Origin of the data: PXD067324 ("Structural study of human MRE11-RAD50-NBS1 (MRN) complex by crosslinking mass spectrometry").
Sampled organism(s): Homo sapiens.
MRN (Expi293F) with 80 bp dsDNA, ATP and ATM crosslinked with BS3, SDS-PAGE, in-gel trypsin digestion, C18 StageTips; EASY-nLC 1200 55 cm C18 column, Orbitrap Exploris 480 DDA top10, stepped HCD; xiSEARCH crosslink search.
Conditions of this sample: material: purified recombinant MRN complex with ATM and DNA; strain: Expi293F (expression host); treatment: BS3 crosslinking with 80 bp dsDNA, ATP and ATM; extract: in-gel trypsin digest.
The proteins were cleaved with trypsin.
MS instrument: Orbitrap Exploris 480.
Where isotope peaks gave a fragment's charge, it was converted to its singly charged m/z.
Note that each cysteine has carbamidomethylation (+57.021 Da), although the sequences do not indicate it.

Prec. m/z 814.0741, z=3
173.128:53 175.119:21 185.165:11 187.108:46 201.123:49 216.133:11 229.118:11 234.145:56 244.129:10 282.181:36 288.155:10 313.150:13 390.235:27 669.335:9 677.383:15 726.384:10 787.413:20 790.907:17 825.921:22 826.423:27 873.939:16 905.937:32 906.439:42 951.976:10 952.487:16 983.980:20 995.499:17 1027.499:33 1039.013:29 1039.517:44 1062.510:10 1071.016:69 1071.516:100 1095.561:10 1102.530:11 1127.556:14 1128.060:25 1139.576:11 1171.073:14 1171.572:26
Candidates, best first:
- VSLSSK[Formyl]CAEIDREM[Oxidation]ISSLGVSK (high, 90%)
Modifications: formylation on K6 and oxidation on M14; Formula: C100H174N28O38S2; Error: +0.8 ppm; Intensity explained: 87%; Cleavages seen: 11 of 21; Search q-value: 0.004; Source protein: DNA repair protein RAD50 (RAD50, Q92878); Residues: 127-148; Precursor neutral mass: 2439.200 Da
What each peak is:
ion	m/z
y19^2+ M+1	1071.516
y19^2+	1071.016
y2	234.145
internal SL-CO	173.128
internal SL	201.123
b2	187.108
y19-CH4SO^2+ M+1	1039.517
y16^2+ M+1	906.439
b3-H2O	282.181
y18^2+	1027.499
y16^2+	905.937
y19-CH4SO^2+	1039.013
y15^2+ M+1	826.423
y4	390.235
y21^2+ M+1	1171.572
y20^2+ M+1	1128.060
y15^2+	825.921
y17^2+	983.980
y18-CH4SO^2+	995.499
y16-CH4SO^2+	873.939
y7	677.383
y20^2+	1127.556
y21^2+	1171.073
internal ID	229.118
y2-H2O	216.133
y19-NH3^2+	1062.510
internal SLS	288.155
y17-CH4SO^2+	951.976
internal SK[Formyl]	244.129
y20-CH4SO^2+	1095.561
y12^2+	669.335